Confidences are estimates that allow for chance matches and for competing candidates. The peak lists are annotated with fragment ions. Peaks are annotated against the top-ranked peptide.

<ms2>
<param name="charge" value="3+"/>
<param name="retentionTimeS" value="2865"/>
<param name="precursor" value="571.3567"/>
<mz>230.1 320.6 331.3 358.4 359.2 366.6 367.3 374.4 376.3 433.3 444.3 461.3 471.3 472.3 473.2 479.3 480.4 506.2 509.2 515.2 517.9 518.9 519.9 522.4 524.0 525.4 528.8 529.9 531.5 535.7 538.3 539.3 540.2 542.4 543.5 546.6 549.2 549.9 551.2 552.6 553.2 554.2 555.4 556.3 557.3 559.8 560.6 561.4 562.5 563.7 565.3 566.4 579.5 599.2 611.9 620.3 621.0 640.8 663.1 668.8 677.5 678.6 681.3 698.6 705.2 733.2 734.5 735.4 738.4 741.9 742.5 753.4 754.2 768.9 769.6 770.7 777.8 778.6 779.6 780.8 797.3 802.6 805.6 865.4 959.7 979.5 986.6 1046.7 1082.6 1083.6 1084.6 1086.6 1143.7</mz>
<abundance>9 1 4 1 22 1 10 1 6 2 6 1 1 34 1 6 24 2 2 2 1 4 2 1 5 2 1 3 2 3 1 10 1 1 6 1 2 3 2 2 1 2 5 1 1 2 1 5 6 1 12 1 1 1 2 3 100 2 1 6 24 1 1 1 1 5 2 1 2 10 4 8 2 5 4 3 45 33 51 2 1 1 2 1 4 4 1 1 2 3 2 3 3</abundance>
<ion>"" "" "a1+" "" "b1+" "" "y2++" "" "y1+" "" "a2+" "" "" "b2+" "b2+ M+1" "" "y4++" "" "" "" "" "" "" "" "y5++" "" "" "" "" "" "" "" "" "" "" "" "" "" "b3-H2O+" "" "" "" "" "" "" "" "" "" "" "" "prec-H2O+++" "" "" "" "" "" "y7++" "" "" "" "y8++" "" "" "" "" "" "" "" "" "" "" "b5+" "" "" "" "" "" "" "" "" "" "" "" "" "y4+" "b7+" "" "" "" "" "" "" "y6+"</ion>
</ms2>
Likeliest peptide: [TMT6plex]-ELPPSPEK[TMT6plex]K[TMT6plex]
Confidence in the match: secure
Modified residues: a TMT 6/10/11-plex tag on the N-terminus, a TMT 6/10/11-plex tag on K8 and a TMT 6/10/11-plex tag on K9
Calculated monoisotopic mass: 1711.0489 Da
Explained intensity: 46%
Species: Homo sapiens

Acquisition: Material from Homo sapiens was analysed. The sample was digested using trypsin. The measurements used Orbitrap Fusion Lumos as the mass spectrometer and CID for fragmentation. MS2 resolution: low (0.5 m/z tolerance).